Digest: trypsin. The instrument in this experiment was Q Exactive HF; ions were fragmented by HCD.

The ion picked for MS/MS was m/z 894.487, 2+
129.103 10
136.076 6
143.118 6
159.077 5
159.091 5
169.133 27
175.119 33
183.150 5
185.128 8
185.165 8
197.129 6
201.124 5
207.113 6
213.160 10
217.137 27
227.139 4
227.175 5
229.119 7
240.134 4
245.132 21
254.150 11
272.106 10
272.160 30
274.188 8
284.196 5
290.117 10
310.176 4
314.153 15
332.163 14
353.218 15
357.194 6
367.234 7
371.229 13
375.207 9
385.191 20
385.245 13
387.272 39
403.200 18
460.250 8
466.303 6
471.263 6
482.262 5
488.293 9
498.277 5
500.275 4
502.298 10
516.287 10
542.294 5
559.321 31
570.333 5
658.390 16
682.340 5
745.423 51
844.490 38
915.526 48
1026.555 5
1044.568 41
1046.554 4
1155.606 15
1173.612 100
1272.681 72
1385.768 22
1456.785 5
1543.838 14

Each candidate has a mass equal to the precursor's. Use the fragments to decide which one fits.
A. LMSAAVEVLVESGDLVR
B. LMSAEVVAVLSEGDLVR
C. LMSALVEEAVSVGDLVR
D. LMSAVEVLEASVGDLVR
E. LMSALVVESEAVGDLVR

Candidate C.

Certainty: near certain, 99%
Fragment ions:
- 159.08: int(SA)
- 175.12: y_1
- 185.13: int(AL)
- 185.17: int(LV-CO)
- 201.12: int(VE-CO)
- 213.16: int(LV)
- 217.14: a_2
- 229.12: int(VE)
- 245.13: b_2
- 254.15: int(SAL-H2O)
- 272.11: int(MSA-H2O)
- 272.16: int(SAL)
- 274.19: y_2
- 284.20: int(ALV)
- 290.12: int(MSA)
- 314.15: b_3-H2O
- 332.16: b_3
- 371.23: int(SALV)
- 375.21: a_4
- 385.19: b_4-H2O
- 387.27: y_3
- 403.20: b_4
- 488.29: a_5
- 498.28: b_5-H2O
- 502.30: y_4
- 516.29: b_5
- 542.29: y_5-NH3
- 559.32: y_5
- 658.39: y_6
- 745.42: y_7
- 844.49: y_8
- 915.53: y_9
- 1026.56: y_10-H2O
- 1044.57: y_10
- 1155.61: y_11-H2O
- 1173.61: y_11
- 1272.68: y_12
- 1385.77: y_13
- 1543.84: y_15